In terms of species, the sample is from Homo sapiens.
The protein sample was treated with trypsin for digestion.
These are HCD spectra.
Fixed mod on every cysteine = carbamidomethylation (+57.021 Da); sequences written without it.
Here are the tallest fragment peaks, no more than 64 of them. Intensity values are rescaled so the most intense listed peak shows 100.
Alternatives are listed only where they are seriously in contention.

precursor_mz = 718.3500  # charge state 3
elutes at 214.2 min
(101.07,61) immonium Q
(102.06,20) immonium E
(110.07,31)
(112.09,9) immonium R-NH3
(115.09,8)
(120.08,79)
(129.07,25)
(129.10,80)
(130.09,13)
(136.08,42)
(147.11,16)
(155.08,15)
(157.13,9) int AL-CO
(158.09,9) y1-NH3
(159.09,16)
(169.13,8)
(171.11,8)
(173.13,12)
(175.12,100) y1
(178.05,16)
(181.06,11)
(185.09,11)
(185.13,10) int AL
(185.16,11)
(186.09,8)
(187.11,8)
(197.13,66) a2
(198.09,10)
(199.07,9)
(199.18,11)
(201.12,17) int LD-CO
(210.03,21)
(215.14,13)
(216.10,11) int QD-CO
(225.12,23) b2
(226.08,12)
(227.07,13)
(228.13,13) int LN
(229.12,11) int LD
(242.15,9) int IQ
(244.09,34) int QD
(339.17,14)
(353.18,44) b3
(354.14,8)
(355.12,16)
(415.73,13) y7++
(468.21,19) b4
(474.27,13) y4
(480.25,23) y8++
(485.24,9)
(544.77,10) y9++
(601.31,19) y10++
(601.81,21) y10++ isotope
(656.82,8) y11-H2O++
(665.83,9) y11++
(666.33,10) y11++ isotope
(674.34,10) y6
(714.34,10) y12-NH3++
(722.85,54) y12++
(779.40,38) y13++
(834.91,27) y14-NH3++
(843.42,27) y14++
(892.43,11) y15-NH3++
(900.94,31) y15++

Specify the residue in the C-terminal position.
Arginine (R)

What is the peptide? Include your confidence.
(-17.03)-QIQDQLNELEERAEALDR (0.90)

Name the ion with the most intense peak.
At m/z 175.12 the ion is y1, which denotes the last residue (R), charge 1+.

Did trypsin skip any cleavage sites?
No cut occurred after R12, so the count is 1.

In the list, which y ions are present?
y1, y4, y6, y7, y8, y9, y10, y11, y12, y13, y14 and y15.